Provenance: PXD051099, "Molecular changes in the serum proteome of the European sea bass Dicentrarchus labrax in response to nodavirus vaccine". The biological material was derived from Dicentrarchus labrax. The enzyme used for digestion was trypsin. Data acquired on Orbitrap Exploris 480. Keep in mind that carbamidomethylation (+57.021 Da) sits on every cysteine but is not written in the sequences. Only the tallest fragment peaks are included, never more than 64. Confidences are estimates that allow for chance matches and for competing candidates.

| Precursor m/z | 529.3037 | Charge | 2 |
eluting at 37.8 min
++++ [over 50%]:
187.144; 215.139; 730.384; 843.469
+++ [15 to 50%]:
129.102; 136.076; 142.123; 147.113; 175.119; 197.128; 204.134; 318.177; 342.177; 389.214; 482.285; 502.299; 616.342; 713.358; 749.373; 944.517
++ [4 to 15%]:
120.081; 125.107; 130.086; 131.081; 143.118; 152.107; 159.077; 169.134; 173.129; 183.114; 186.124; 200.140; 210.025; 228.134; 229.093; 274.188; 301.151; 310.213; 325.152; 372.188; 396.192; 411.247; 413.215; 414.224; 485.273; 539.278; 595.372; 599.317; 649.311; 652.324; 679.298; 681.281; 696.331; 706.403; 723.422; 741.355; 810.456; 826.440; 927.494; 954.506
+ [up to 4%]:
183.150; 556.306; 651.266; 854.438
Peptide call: LTINNLANGK (near certain)
Molecular formula: C45H80N14O15 | Calculated monoisotopic mass: 1056.5928 Da | Cleavages seen: 9 of 9 | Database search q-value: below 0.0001 | Organism: Dicentrarchus labrax | Order not fixed by the main ion series: none
Ions assigned:
ion	m/z
y_1	147.11
y_2	204.13
y_3	318.18
y_4	389.21
y_5	502.30
y_6	616.34
y_7	730.38
y_8	843.47
y_9	944.52
b_2	215.14
b_5	556.31
y_1-H2O	129.10
y_1-NH3	130.09
y_2-H2O	186.12
y_3-NH3	301.15
y_4-NH3	372.19
y_5-NH3	485.27
y_6-NH3	599.32
y_7-NH3	713.36
y_8-NH3	826.44
y_9-NH3	927.49
b_2-H2O	197.13
b_3-H2O	310.21
b_5-NH3	539.28
a_2	187.14
int(IN-CO)	200.14
int(IN)	228.13
int(NN)	229.09
int(INN)	342.18
int(NNLA)	413.22